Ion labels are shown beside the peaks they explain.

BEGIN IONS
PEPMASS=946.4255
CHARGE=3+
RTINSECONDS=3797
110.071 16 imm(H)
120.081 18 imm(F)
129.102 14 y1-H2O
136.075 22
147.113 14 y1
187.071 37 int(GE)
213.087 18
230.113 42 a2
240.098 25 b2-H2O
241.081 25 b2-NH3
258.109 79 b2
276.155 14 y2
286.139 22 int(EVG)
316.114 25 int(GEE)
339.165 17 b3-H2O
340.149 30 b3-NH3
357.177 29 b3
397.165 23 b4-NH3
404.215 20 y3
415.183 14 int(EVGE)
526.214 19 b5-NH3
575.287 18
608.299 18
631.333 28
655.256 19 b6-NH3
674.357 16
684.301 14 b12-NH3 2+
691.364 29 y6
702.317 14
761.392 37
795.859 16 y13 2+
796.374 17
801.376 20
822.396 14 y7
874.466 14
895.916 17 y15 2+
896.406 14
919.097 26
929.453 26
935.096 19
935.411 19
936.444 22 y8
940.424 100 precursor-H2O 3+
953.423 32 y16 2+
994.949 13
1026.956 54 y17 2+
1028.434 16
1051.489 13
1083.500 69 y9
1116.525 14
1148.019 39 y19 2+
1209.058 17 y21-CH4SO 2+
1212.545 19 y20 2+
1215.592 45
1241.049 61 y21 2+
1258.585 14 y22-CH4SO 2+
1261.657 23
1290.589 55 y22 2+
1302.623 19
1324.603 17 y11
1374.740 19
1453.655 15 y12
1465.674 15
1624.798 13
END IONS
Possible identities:
1. QEVGEELFDEAHEQLM(ox)NMSSLQEK (98%)
Elemental formula: C118H185N31O46S2
Calculated monoisotopic mass: 2836.2531 Da
Error: +0.5 ppm
Intensity explained: 68%
Bonds covered: 17 of 23
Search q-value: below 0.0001
Observed mass: 2836.255 Da

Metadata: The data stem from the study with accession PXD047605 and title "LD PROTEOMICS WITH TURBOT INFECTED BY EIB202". The sample material stems from Scophthalmus maximus. Sample details: material: liver lipid droplets; time: 48 hours post-injection; treatment: PBS injection (control). The proteins had been digested by trypsin. The instrument in this experiment was Q Exactive HF; ions were fragmented by HCD.